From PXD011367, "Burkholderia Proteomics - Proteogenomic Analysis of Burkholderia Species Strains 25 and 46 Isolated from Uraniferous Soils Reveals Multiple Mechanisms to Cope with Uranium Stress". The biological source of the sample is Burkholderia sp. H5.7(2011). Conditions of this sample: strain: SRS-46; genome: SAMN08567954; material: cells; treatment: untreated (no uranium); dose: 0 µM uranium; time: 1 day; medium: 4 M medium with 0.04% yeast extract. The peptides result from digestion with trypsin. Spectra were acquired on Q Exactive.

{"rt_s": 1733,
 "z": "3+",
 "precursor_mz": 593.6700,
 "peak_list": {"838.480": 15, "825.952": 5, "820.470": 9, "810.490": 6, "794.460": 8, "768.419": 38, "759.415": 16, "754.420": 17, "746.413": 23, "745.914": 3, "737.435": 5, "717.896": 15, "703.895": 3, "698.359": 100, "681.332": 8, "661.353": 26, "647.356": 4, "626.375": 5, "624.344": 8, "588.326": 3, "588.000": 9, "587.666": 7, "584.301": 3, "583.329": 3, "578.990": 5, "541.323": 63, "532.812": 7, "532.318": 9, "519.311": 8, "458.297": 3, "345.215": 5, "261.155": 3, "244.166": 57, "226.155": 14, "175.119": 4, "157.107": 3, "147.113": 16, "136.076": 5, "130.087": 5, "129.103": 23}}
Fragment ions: 129.10 y1-18 | 130.09 y1-17 | 147.11 y1 | 226.16 y2-18 | 244.17 y2 | 345.22 y3 | 458.30 y4 | 532.32 y9-18^2 | 532.81 y9-17^2 | 541.32 y9^2 | 583.33 b5 | 587.67 parent-18^3 | 588.00 parent-18^3+i | 624.34 int. PLRQE | 661.35 b11^2 | 681.33 b6-17 | 698.36 b6 | 717.90 b12^2 | 737.44 int. PLRQEI | 759.42 b13-18^2 | 768.42 b13^2
First choice: RQQVADPLRQEITPK
Probability: 0.90
Modified residues: none | Chemical formula: C76H131N25O24 | Calculated mass: 1777.9799 Da | Mass error: +4.7 ppm | Matched intensity: 77% | Protein: ATP-dependent protease ATPase subunit HslU (hslU, A0ABN5CXX0) | Precursor neutral mass: 1777.988 Da